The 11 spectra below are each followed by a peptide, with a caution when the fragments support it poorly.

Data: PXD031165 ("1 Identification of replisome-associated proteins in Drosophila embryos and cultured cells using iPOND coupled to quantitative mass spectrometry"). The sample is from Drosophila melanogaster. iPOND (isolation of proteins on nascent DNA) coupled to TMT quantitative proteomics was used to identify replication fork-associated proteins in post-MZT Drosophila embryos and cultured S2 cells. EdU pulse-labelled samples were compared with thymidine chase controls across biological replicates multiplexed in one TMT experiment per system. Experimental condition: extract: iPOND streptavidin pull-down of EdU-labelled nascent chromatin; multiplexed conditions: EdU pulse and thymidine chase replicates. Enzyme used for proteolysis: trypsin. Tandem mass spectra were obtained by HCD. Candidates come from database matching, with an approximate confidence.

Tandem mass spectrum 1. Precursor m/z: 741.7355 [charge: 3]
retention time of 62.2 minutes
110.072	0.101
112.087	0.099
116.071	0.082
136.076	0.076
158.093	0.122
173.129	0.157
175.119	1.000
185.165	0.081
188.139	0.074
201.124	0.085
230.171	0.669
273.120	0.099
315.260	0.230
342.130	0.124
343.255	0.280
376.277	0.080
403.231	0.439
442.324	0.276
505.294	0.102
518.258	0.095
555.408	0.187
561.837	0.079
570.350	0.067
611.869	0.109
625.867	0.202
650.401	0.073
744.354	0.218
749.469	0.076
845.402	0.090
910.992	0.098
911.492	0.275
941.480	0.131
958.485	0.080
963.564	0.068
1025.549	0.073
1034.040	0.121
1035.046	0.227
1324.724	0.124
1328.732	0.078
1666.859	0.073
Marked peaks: 112.087: imm. R-NH3, 158.093: y1-NH3, 175.119: y1, 230.171: whole tag, 273.120: y2-NH3, 315.260: a1, 342.130: internal PED, 343.255: b1, 403.231: y3, 442.324: b2, 518.258: y4, 555.408: b3, 744.354: y6, 845.402: y7, 910.992: b14^2+, 958.485: y8
Ranked matches:
#1 [+229.1629]-IVITND[-18.0106]QNRLTPEDIDR, likely, 70%
#2 [+229.1629]-IVIT[-18.0106]NDQNRLTPEDIDR, long shot, 15%
#3 anything else, long shot, 15%
Localization is not certain.
Neutral mass: 2222.185 Da

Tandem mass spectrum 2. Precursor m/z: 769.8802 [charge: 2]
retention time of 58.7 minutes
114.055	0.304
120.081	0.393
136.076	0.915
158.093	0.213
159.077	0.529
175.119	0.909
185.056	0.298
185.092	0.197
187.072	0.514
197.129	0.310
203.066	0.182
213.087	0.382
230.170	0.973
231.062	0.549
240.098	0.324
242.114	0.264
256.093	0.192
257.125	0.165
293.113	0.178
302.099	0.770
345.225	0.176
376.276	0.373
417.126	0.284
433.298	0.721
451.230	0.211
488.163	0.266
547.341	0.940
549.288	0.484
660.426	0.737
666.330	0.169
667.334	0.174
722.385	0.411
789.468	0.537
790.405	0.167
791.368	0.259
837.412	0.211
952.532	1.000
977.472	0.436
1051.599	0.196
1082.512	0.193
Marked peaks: 136.076: imm. Y, 159.077: a2, 187.072: b2, 203.066: internal DD-CO, 230.170: whole tag, 231.062: internal DD, 293.113: internal YE, 302.099: b3, 376.276: y1, 417.126: b4, 433.298: y2, 488.163: b5, 547.341: y3, 660.426: y4, 789.468: y5, 952.532: y6, 1051.599: y7
Ranked matches:
#1 DADDAVYELNGK[+229.1629], near certain, 99%
Chemical formula: C63[13C]4H104N15[15N]O25
From protein: Serine-arginine protein 55 (B52, P26686)
Species: Drosophila melanogaster
Neutral mass: 1537.746 Da
Stretches of unproven order: D1-A2

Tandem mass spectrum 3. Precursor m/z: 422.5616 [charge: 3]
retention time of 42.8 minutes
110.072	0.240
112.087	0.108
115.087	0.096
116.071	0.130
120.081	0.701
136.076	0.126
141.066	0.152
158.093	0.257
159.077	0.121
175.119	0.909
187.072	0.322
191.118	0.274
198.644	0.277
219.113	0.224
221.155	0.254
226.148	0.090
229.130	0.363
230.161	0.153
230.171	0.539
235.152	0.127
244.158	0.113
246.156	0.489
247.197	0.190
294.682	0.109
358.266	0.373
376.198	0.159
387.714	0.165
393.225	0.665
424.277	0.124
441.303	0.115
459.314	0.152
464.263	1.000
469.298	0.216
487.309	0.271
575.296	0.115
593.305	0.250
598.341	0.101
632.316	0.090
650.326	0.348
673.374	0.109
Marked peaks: 112.087: imm. R-NH3, 120.081: imm. F, 158.093: y1-NH3, 159.077: internal EG-CO, 175.119: y1, 187.072: internal EG, 191.118: internal AF-CO, 219.113: internal AF, 229.130: y2-NH3, 230.171: whole tag, 235.152: b2-H2O^2+, 244.158: b2^2+, 246.156: y2, 358.266: b1, 376.198: y3-NH3, 393.225: y3, 459.314: a2, 464.263: y4, 469.298: b2-H2O, 487.309: b2, 575.296: y5-H2O, 593.305: y5, 598.341: b3-H2O, 632.316: y6-H2O, 650.326: y6, 673.374: b4
Ranked matches:
#1 [+229.1629]-KEEGEAFAR, very likely, 95%
Chemical formula: C52[13C]4H89N14[15N]O18
From protein: Ras-related protein Rab-2 (Rab2, O18333)
Species: Drosophila melanogaster
Neutral mass: 1264.663 Da
Stretches of unproven order: none

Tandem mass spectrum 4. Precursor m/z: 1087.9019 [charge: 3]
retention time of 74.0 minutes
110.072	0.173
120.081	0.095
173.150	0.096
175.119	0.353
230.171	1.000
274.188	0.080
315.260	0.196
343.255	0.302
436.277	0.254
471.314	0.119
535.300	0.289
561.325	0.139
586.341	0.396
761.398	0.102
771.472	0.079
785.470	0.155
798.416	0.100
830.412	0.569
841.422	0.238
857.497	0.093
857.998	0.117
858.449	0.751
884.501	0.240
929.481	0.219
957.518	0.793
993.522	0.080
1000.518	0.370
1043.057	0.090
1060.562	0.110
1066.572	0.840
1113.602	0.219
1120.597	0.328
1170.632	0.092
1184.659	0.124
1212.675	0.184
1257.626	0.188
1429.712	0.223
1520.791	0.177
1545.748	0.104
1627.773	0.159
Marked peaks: 120.081: imm. F, 175.119: y1, 230.171: whole tag, 274.188: y2, 315.260: a1, 343.255: b1, 471.314: b2, 535.300: y4, 586.341: b3, 761.398: y6, 785.470: b10^2+, 830.412: b5, 841.422: y7-NH3, 858.449: y7, 929.481: b6, 957.518: y8, 1000.518: b7, 1113.602: b8, 1212.675: b9, 1257.626: y11, 1429.712: y13, 1627.773: y15-CH4SO
Ranked matches:
#1 [+229.1629]-LQDEDVAIVK[+229.1629]M[+15.9949]DATANDVPPEFNVR with an M+1 precursor, near certain, 99%
Chemical formula: C136[13C]8H232N34[15N]2O47S
Neutral mass: 3260.684 Da (M+1 peak)
Stretches of unproven order: E4-D5, M11-D12, A13-T14, A15-D17, P20-E21, F22-N23

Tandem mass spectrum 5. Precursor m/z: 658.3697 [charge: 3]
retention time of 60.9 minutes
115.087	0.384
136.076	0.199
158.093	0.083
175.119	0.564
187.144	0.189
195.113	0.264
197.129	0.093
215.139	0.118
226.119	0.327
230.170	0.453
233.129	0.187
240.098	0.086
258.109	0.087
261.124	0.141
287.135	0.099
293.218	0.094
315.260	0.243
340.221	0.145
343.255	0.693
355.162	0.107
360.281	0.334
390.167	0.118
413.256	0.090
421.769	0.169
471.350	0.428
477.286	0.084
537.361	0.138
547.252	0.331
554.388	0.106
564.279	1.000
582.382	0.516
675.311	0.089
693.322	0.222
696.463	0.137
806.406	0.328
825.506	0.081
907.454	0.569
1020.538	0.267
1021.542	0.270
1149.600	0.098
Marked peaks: 136.076: imm. Y, 158.093: y1-NH3, 175.119: y1, 187.144: internal LT-CO, 197.129: internal LT-H2O, 215.139: internal LT, 226.119: internal PQ, 230.170: whole tag, 233.129: internal PY-CO, 240.098: internal QE-H2O, 258.109: internal QE, 261.124: internal PY, 287.135: y2-NH3, 340.221: b4-NH3^2+, 355.162: internal PQE, 390.167: internal EPY, 413.256: b5^2+, 471.350: b2, 477.286: b6^2+, 547.252: y4-NH3, 564.279: y4, 675.311: y5-H2O, 693.322: y5, 696.463: b4, 806.406: y6, 825.506: b5, 907.454: y7, 1020.538: y8, 1021.542: y8 13C
Ranked matches:
#1 LK[+229.1629]PQEQLTLEPYER, near certain, 99%
Chemical formula: C86[13C]4H146N21[15N]O27
From protein: rRNA 2'-O-methyltransferase fibrillarin (Fib, Q9W1V3)
Species: Drosophila melanogaster
Neutral mass: 1972.087 Da
Stretches of unproven order: L1-K2, P3-Q4, P11-E13

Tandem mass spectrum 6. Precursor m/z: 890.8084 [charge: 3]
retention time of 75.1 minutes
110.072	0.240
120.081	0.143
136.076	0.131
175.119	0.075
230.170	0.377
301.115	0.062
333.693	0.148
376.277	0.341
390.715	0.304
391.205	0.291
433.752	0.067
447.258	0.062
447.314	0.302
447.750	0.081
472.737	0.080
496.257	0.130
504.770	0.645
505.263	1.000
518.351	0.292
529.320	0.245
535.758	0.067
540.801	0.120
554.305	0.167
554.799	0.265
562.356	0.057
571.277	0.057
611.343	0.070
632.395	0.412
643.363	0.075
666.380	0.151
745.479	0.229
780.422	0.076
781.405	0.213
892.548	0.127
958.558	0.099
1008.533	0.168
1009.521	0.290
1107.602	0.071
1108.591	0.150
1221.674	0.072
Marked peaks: 110.072: imm. H, 120.081: imm. F, 230.170: whole tag, 301.115: internal EGN, 333.693: b4^2+, 376.277: y1, 391.205: b5^2+, 447.314: y2, 447.750: b6^2+, 496.257: b7-H2O^2+, 505.263: b7^2+, 518.351: y3, 529.320: b3, 554.799: b8^2+, 611.343: b9^2+, 632.395: y4, 666.380: b4, 745.479: y5, 781.405: b5, 892.548: y6, 1009.521: b7, 1108.591: b8, 1221.674: b9
Ranked matches:
#1 [+229.1629]-LGEHN[+0.9840]IDVLEGNEQFINAAK[+229.1629], very likely, 85%
#2 anything else, long shot, 15%
Chemical formula: C112[13C]8H190N28[15N]2O38
From protein: Trypsin (P00761)
Species: Sus scrofa
Neutral mass: 2669.403 Da
Stretches of unproven order: L1-E3, E10-Q14

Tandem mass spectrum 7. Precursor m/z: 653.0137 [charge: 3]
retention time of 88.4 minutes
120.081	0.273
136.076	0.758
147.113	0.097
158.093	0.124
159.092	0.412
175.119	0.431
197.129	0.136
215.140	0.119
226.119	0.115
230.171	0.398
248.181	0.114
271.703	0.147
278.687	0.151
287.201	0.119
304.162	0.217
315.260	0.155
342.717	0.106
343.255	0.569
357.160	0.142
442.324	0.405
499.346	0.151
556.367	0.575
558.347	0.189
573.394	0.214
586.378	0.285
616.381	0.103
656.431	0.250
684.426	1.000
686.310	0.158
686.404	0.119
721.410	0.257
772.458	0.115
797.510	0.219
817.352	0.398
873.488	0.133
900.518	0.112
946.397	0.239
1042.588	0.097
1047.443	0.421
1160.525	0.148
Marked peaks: 158.093: y1-NH3, 175.119: y1, 197.129: internal LT-H2O, 215.140: internal LT, 230.171: whole tag, 304.162: y2, 315.260: a1, 343.255: b1, 442.324: b2, 556.367: b3, 656.431: a4, 684.426: b4, 686.310: y6, 797.510: b5, 817.352: y7, 946.397: y8, 1047.443: y9, 1160.525: y10
Ranked matches:
#1 [+229.1629]-IVNQLLTEMD[-18.0106]GVEER, likely, 75%
#2 [+229.1629]-IVNQLLTEMDGVE[-18.0106]ER, long shot, 10%
#3 anything else, long shot, 15%
Localization is not certain.
From protein: Smallminded, isoform A (smid, Q9VS62)
Species: Drosophila melanogaster
Neutral mass: 1956.019 Da

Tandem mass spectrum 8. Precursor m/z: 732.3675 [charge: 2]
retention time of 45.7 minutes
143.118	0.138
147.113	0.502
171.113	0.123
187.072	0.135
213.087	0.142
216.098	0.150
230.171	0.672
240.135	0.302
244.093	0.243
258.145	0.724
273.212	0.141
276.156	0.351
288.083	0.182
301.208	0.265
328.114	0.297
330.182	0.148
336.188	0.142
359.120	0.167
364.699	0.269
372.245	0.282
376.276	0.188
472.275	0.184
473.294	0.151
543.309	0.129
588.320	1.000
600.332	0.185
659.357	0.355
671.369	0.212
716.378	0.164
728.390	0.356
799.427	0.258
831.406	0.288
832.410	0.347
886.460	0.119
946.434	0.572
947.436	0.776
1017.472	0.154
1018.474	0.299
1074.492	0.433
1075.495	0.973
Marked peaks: 230.171: whole tag, 472.275: b4, 543.309: b5, 600.332: b6, 671.369: b7, 728.390: b8, 799.427: b9, 886.460: b10
Ranked matches:
#1 [+229.1629]-GGAGAGAGASSGSGSIA, very likely, 90%
Chemical formula: C55[13C]4H99N18[15N]O24
Neutral mass: 1462.720 Da
Stretches of unproven order: G1-G4, S11-A17

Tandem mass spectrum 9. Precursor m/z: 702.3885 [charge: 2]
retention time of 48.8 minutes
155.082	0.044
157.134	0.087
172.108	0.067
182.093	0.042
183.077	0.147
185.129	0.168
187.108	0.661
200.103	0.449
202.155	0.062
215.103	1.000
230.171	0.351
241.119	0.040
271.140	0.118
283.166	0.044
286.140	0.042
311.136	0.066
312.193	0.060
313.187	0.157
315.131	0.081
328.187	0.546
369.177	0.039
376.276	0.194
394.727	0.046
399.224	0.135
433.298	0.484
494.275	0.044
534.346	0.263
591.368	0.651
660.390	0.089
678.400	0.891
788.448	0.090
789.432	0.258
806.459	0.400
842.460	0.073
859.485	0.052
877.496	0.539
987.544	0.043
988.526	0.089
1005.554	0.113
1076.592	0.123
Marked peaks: 157.134: internal IA-CO, 172.108: internal AQ-CO, 185.129: internal IA, 187.108: a2, 200.103: internal AQ, 215.103: b2, 230.171: whole tag, 271.140: internal AQA, 313.187: internal IAQ, 328.187: b3, 376.276: y1, 394.727: y6-H2O^2+, 399.224: b4, 433.298: y2, 494.275: y8-H2O^2+, 534.346: y3, 591.368: y4, 660.390: y5-H2O, 678.400: y5, 788.448: y6-H2O, 789.432: y6-NH3, 806.459: y6, 859.485: y7-H2O, 877.496: y7, 987.544: y8-H2O, 988.526: y8-NH3, 1005.554: y8, 1076.592: y9
Ranked matches:
#1 DVIAQAQSGTGK[+229.1629], near certain, 99%
Chemical formula: C56[13C]4H103N16[15N]O21
Neutral mass: 1402.762 Da
Stretches of unproven order: D1-V2

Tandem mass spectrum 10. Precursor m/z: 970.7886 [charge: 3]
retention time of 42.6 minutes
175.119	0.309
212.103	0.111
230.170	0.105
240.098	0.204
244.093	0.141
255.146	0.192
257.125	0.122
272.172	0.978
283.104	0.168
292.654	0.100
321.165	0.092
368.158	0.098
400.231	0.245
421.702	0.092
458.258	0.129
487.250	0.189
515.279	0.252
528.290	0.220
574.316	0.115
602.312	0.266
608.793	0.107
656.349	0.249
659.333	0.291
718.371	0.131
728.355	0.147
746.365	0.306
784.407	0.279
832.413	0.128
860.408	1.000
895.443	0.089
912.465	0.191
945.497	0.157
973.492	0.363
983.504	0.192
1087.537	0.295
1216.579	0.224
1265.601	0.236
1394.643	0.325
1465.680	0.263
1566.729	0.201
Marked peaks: 175.119: y1, 230.170: whole tag, 244.093: internal NE, 255.146: y2-NH3, 257.125: internal QQ, 272.172: y2, 283.104: internal D[-18.0106]GQ, 400.231: y3, 458.258: b4, 515.279: b5, 528.290: y4, 574.316: a6, 602.312: b6, 656.349: y5, 659.333: b7, 718.371: a8, 728.355: b8-H2O, 746.365: b8, 784.407: y6, 832.413: a9, 860.408: b9, 895.443: y7-NH3, 912.465: y7, 945.497: a10, 973.492: b10, 983.504: y8, 1087.537: b11, 1216.579: b12, 1265.601: y11, 1394.643: y12, 1465.680: y13, 1566.729: y14
Ranked matches:
#1 [+229.1629]-GGGGGSGSNLNEQTAED[-18.0106]GQAQQQQQPR, very likely, 85%
#2 anything else, long shot, 15%
Chemical formula: C112[13C]4H185N40[15N]O47
Neutral mass: 2909.344 Da
Stretches of unproven order: G1-G4, D17-Q19

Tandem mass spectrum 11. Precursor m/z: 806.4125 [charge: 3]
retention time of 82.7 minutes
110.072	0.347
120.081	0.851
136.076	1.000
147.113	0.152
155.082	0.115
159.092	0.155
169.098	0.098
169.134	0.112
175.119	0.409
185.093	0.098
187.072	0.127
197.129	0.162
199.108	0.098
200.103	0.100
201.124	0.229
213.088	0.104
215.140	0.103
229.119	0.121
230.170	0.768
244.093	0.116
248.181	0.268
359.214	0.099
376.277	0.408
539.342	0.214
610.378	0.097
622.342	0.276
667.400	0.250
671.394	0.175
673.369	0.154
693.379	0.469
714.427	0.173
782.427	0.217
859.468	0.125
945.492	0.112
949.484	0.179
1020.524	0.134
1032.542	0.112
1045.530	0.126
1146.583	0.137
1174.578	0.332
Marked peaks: 120.081: imm. F, 136.076: imm. Y, 187.072: internal GE, 200.103: internal AQ, 201.124: internal EV-CO, 229.119: internal EV, 230.170: whole tag, 244.093: internal DGA, 376.277: y1, 539.342: y2, 610.378: y3, 667.400: y4, 782.427: y5, 859.468: b7, 945.492: y6, 1045.530: b9, 1146.583: a10, 1174.578: b10
Ranked matches:
#1 DDRVFILGEEVAQYDGAYK[+229.1629], near certain, 99%
Chemical formula: C106[13C]4H166N25[15N]O35
From protein: Pyruvate dehydrogenase E1 component subunit beta, mitochondrial (Pdhb, Q7K5K3)
Species: Drosophila melanogaster
Neutral mass: 2416.216 Da
Stretches of unproven order: D1-L7, G8-E9, V11-Q13